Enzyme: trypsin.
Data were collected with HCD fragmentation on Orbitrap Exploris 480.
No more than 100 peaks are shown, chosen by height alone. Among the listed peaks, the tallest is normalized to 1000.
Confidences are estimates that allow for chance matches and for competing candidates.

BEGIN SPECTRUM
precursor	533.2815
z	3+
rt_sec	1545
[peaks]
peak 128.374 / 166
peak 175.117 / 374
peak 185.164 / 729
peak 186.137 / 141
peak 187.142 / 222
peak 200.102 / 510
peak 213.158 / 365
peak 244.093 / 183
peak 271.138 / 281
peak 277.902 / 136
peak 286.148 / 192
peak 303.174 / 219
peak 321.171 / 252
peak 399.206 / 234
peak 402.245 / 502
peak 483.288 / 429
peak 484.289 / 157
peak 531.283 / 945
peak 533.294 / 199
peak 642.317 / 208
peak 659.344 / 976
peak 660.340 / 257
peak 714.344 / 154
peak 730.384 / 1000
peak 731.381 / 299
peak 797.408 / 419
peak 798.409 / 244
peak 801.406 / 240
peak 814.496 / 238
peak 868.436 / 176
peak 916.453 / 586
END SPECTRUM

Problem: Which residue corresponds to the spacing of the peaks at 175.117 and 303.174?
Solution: Peak-to-peak difference 128.057; matches glutamine (Q), residue mass 128.059.

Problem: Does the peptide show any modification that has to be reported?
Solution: No modifications to list.

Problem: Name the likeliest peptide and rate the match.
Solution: IVAQAAQDAAQEVQR
Reliability: 99%

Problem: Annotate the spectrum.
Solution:
y1 175.117
a2 185.164
AQ internal 200.102
b2 213.158
QD internal 244.093
AQA internal 271.138
y2-NH3 286.148
y2 303.174
y5-H2O^2 321.171
y3 402.245
b5 483.288
b5+i 484.289
y4 531.283
y5-NH3 642.317
y5 659.344
y6 730.384
y6+i 731.381
b8 797.408
b8+i 798.409
y7 801.406
b9 868.436
y8 916.453

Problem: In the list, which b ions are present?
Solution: b2, b5, b8 and b9.

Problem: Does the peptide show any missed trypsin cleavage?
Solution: None present.

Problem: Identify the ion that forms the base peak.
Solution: The ion at m/z 730.384 is y6, corresponding to the last 6 residues (AQEVQR), charge 1+.

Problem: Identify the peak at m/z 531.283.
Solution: You are looking at y4 at m/z 531.283, which corresponds to the last 4 residues (EVQR), charge 1+.